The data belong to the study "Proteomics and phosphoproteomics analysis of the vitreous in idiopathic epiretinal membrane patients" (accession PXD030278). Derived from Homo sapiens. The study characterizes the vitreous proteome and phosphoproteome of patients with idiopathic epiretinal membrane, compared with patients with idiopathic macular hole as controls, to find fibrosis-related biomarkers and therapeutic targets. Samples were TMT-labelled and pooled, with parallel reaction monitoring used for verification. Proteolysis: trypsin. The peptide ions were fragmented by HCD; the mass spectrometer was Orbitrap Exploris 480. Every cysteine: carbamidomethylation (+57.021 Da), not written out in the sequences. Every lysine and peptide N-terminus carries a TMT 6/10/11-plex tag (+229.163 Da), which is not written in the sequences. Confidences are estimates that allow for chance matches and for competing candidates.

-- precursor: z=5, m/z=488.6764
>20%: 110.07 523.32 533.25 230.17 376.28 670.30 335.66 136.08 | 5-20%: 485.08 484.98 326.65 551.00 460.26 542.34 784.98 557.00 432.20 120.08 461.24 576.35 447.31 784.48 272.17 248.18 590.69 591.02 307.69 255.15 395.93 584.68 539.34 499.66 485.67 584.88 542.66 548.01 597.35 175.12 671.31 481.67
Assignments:
* 175.12 = y1
* 272.17 = y2
* 432.20 = y3
* 533.25 = y4
* 335.66 = y5²⁺
* 307.69 = b3²⁺
* 395.93 = b6³⁺
* 484.98 = b9³⁺
* 784.48 = b10²⁺
* 523.32 = b10³⁺
* 557.00 = b11³⁺
* 590.69 = b12³⁺
* 255.15 = y2-NH3
* 326.65 = y5-H2O²⁺
* 597.35 = b3-NH3
* 584.88 = b6-NH3²⁺
* 485.08 = p-H2O⁵⁺
* 110.07 = H immonium
* 230.17 = whole tag
* 784.98 = b10²⁺ iso1
Interpretation: RVELKTPLGDTTHTCPR (99%)
Elemental formula: C99[13C]8H181N29[15N]2O31S
Calculated monoisotopic mass: 2438.3470 Da
Precursor error: -0.5 ppm
Bonds covered: 10 of 16
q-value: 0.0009
Protein: Immunoglobulin heavy constant gamma 3 (IGHG3, P01860)
Residues: 97-113
Organism: Homo sapiens
Neutral mass: 2438.346 Da
Residues the ladder does not order: R1-E3, L4-T6, P7-G9